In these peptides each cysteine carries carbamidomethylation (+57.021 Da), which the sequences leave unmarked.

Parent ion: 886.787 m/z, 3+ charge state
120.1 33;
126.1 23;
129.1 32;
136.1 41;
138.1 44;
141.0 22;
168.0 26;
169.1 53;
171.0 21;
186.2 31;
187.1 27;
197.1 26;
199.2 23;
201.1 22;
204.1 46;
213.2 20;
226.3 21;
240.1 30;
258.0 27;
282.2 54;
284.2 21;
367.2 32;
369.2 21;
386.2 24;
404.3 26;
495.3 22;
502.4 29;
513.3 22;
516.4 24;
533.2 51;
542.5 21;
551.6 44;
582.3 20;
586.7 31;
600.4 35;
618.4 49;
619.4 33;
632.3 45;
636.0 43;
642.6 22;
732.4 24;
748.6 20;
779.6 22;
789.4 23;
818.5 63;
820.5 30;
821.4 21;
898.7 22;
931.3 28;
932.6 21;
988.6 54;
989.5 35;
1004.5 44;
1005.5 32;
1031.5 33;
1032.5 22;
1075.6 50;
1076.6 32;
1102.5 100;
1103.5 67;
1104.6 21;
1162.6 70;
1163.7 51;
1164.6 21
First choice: AVDHINS(ph)TIAPALISSGLSVVEQEK
Confidence in the match: low, 60%
Other candidates: AVDHINST(ph)IAPALISSGLSVVEQEK, very low, 35%
The peaks do not settle the modification site.
Neutral mass: 2657.339 Da
Fragment matches, taking the likeliest candidate: 1102.5 b10, 1162.6 y11, 1103.5 b10 isotope, 818.5 y7, 988.6 y9, 533.2 y4, 1163.7 y11 isotope, 1075.6 y10, 632.3 y5, 1004.5 b10-H3PO4, 636.0 b12^2, 989.5 y9 isotope, 600.4 b11^2, 1031.5 b9, 1005.5 b10-H3PO4 isotope, 1076.6 y10 isotope, 129.1 y1-H2O, 820.5 b8-H3PO4, 404.3 y3, 386.2 y3-H2O, 516.4 b9^2 or y4-NH3, 1032.5 b9 isotope, 171.0 b2

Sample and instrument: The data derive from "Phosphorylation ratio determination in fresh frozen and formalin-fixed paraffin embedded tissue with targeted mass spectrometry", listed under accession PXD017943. Organism of origin: Homo sapiens. Measured on Orbitrap Fusion Lumos. Fragment masses are of low resolution, good to about 0.5 m/z.